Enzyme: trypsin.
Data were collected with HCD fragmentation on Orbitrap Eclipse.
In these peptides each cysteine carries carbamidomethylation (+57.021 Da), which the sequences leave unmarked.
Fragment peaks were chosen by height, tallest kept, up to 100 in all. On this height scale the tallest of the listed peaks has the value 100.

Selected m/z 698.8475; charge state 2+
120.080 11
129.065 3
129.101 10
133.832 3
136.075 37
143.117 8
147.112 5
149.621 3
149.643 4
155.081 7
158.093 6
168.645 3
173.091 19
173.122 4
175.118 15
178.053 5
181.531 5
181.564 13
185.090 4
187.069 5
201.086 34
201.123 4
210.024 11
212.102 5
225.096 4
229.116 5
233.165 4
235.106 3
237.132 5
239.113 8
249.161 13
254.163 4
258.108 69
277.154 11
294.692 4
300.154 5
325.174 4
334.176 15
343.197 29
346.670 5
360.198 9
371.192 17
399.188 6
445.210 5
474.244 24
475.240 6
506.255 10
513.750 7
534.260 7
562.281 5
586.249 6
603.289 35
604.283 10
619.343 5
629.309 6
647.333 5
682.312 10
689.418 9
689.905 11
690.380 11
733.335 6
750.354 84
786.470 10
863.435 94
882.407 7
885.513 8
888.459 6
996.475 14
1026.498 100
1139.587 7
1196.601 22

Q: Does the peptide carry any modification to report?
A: Negative.

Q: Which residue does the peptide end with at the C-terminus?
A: R, that is, arginine.

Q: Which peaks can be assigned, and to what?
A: 175.118 y1 +R, 360.198 y3 +GQ, 474.244 y4 +N, 603.289 y5 +E, 750.354 y6 +F, 863.435 y7 +L, 1026.498 y8 +Y, 513.750 y8++, 1139.587 y9 +L, 1196.601 y10 +G, 201.086 b2 +AE, 258.108 b3 +G, 371.192 b4 +L, 534.260 b5 +Y, 647.333 b6 +L, 158.093 y1-NH3, 586.249 y5-NH3, 733.335 y6-NH3, 173.091 a2, 343.197 a4, 619.343 a6, 187.069 internal EG, 249.161 internal LY-CO, 277.154 internal LY, 300.154 internal EGL, 334.176 internal GLY, 120.080 Imm-F, 136.075 Imm-Y

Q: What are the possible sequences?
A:
1. AEGLYLFENGQR (0.99)